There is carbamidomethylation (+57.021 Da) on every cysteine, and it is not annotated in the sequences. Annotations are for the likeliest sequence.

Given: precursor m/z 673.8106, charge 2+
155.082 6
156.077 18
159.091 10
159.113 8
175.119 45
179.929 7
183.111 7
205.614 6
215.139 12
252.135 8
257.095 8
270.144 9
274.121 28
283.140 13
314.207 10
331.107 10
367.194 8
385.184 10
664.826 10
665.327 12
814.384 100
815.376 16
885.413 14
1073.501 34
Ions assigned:
m/z 155.082: int(PG)
m/z 156.077: y1
m/z 252.135: int(TAP-H2O)
m/z 270.144: int(TAP)
m/z 274.121: b2
m/z 283.140: int(PGQ)
m/z 385.184: y3
m/z 814.384: y7
m/z 815.376: b8
m/z 885.413: y8
m/z 1073.501: y10
Potential peptides:
1. LCSTAPGQFTQH, probability 0.99
Mods: only the fixed ones
Calculated mass: 1345.6085 Da
Precursor mass error: -1.4 ppm
Matched intensity: 62%
Bond coverage: 6 of 11

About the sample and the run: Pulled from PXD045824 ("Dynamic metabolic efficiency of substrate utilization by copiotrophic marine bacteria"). The study's record names Alteromonas macleodii and Ruegeria pomeroyi DSS-3. Sample details: strain: DSS-3; material: cells; medium: acetate. Protein digestion was performed with trypsin. Instrument: Orbitrap Fusion.